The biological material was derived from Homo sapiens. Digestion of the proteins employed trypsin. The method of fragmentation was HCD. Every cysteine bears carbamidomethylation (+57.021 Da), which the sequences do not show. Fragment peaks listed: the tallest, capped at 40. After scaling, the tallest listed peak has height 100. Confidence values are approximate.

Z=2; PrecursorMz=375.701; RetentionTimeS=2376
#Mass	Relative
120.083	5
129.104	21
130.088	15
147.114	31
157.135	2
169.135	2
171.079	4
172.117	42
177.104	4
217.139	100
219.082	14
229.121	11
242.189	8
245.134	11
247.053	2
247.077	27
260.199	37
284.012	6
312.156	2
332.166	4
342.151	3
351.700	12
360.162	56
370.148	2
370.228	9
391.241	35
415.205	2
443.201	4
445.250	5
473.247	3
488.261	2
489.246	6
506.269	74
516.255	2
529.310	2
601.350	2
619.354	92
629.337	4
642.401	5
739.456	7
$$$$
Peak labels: 147.114 -> y1 +K, 260.199 -> y2 +L, 391.241 -> y3 +M, 506.269 -> y4 +D, 619.354 -> y5 +L, 245.134 -> b2 +ML, 360.162 -> b3 +D, 129.104 -> y1-H2O, 130.088 -> y1-NH3, 242.189 -> y2-H2O, 488.261 -> y4-H2O, 489.246 -> y4-NH3, 601.350 -> y5-H2O, 342.151 -> b3-H2O, 217.139 -> a2, 332.166 -> a3, 219.082 -> internal-DM-CO, 229.121 -> internal-LD, 247.077 -> internal-DM, 473.247 -> internal-LDML
Proposed peptides:
#1 MLDMLK [confident, 99%]
Mods: none
Theoretical neutral mass: 749.3816 Da
Share of listed intensity explained: 81%
Taxon: Homo sapiens
Observed mass: 749.387 Da